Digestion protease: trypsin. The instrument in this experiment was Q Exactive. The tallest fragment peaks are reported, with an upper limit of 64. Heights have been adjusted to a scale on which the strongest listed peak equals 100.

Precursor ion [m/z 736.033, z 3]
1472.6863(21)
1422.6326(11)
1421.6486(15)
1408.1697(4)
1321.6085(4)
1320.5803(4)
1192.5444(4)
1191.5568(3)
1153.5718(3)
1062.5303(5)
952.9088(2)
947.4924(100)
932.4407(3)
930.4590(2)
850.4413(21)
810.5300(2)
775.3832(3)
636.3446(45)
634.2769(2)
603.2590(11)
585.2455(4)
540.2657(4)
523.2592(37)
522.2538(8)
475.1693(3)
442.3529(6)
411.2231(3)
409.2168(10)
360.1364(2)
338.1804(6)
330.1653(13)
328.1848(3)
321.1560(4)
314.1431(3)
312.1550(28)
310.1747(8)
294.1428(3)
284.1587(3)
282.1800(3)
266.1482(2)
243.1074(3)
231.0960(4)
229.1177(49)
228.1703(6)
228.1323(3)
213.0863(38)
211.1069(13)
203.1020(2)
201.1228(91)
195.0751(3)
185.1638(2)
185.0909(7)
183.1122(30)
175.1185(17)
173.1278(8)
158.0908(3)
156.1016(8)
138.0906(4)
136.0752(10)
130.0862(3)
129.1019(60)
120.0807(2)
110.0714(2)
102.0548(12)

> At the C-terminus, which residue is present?
Arginine (R).

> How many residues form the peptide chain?
Residue count: 19.

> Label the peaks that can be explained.
m/z 947.4924: y(8)
m/z 201.1228: a(2)
m/z 229.1177: b(2)
m/z 636.3446: y(5)
m/z 213.0863: internal DP
m/z 523.2592: y(4)
m/z 312.1550: internal PDV
m/z 850.4413: y(7)
m/z 175.1185: y(1)
m/z 1421.6486: y(12)
m/z 330.1653: internal VET
m/z 211.1069: b(2)-H2O
m/z 102.0548: a(1)
m/z 409.2168: y(3)
m/z 136.0752: immonium Y
m/z 310.1747: b(3)-H2O
m/z 185.0909: internal DP-CO
m/z 228.1703: internal VK
m/z 338.1804: y(2)
m/z 1062.5303: y(9)
m/z 540.2657: b(5)-H2O
m/z 231.0960: internal ET
m/z 321.1560: y(2)-NH3
m/z 328.1848: b(3)
m/z 775.3832: y(13)++
m/z 158.0908: y(1)-NH3
m/z 1191.5568: y(10)
m/z 228.1323: internal LN
m/z 203.1020: internal ET-CO
m/z 930.4590: y(8)-NH3
m/z 360.1364: internal TEE

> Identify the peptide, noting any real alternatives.
#1 EVVETVKTEEDPDVLNAYR (99%)

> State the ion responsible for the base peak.
m/z 947.4924 is due to y(8), that is, the last 8 residues (PDVLNAYR), charge 1+.

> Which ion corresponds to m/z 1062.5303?
m/z 1062.5303, ion y(9), the last 9 residues (DPDVLNAYR), charge 1+.

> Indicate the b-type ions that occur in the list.
b2 and b3.